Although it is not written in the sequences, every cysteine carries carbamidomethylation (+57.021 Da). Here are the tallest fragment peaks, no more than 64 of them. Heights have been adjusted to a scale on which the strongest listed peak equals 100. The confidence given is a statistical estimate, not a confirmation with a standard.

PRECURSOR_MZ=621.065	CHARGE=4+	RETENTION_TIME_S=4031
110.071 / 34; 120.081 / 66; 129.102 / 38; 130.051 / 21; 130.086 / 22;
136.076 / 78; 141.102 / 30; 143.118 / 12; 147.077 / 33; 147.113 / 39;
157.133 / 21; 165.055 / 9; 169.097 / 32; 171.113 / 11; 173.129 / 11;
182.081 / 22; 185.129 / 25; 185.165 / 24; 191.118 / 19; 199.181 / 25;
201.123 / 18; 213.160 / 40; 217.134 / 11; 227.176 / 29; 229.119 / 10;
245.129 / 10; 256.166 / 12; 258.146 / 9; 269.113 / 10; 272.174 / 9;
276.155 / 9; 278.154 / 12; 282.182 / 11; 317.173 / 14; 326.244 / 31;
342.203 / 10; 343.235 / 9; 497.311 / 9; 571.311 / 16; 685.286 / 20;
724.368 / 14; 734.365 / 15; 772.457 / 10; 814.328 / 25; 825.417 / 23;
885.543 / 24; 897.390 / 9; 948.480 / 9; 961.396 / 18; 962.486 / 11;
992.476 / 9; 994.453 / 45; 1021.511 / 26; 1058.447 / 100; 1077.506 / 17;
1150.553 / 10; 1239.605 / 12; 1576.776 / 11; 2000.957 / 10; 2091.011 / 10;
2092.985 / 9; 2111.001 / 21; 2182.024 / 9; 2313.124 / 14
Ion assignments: 110.07 Imm-H; 120.08 Imm-F; 129.10 y1-H2O; 130.09 y1-NH3; 141.10 a2; 147.11 y1; 169.10 b2; 256.17 internal ALA; 278.15 y2; 282.18 b3; 342.20 internal ILD; 724.37 y6; 825.42 y7; 962.49 y8; 992.48 b10; 1077.51 y9; 1576.78 y13; 2000.96 y17; 2091.01 b19; 2111.00 y18-H2O; 2182.02 y19-H2O; 2313.12 y20
Leading candidate: PALAQGTHESWILDHTFEGLMK [good]
Modified residues: none
Molecular formula: C112H169N29O33S
Intensity explained: 34%
Bonds covered: 12 of 21
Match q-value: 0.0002
Observed mass: 2480.231 Da
Cleavage: one end was not made by the enzyme
Residues the ladder does not order: P1-A2, A4-Q5, G6-E9, W11-L13, F17-G19

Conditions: The peptides come from proteins digested with trypsin. Run on Orbitrap Exploris 480.